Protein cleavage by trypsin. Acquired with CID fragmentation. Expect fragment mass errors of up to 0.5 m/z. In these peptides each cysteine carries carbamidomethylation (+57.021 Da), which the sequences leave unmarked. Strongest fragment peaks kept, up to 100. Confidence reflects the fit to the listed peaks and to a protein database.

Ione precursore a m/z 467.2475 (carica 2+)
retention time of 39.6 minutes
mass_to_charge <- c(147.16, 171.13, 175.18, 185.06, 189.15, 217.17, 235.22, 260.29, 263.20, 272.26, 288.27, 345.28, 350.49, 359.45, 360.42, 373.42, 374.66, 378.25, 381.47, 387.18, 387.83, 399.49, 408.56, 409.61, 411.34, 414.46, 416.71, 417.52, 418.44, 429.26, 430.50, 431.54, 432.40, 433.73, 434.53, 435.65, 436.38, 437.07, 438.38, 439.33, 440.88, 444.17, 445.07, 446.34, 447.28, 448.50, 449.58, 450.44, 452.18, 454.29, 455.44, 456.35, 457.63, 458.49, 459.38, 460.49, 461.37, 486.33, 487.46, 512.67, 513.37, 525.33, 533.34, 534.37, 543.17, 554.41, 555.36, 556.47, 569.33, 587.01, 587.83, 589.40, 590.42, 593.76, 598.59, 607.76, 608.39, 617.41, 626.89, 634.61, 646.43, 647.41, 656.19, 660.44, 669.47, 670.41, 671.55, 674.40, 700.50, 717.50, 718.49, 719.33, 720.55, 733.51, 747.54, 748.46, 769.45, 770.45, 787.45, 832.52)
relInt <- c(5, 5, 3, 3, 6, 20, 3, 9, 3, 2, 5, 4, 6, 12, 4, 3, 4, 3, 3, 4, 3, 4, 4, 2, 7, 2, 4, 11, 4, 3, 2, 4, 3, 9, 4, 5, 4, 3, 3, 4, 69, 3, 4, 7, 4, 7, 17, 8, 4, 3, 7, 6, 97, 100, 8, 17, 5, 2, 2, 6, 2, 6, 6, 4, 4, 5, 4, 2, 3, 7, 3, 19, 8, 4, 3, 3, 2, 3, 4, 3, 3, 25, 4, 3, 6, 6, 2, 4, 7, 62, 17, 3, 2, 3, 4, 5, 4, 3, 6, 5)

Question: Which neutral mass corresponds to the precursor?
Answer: (m/z − 1.00728) × 2 = 932.480 Da.

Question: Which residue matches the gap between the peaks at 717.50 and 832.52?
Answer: A residue mass of 115.03, that of aspartate (D), matches the observed gap of 115.02.

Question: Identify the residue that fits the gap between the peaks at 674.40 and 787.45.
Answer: The residue mass of leucine or isoleucine (L/I) is 113.08, which matches the gap of 113.05.

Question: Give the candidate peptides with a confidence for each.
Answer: TDQESLLK (confidence 99%)

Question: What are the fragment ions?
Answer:
- 147.16: y1
- 260.29: y2
- 373.42: y3
- 460.49: y4
- 589.40: y5
- 717.50: y6
- 359.45: y6^2
- 832.52: y7
- 217.17: b2
- 345.28: b3
- 674.40: b6
- 787.45: b7
- 700.50: y6-NH3
- 769.45: b7-H2O
- 189.15: a2
- 458.49: prec-H2O^2
- 461.37: y4 13C
- 590.42: y5 13C
- 718.49: y6 13C

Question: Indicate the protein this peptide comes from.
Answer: Coiled-coil domain-containing protein 51 (A0A8W8LXY5), residues 268 to 275.

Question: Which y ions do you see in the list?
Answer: y1, y2, y3, y4, y5, y6 and y7.

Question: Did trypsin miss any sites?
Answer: No missed sites.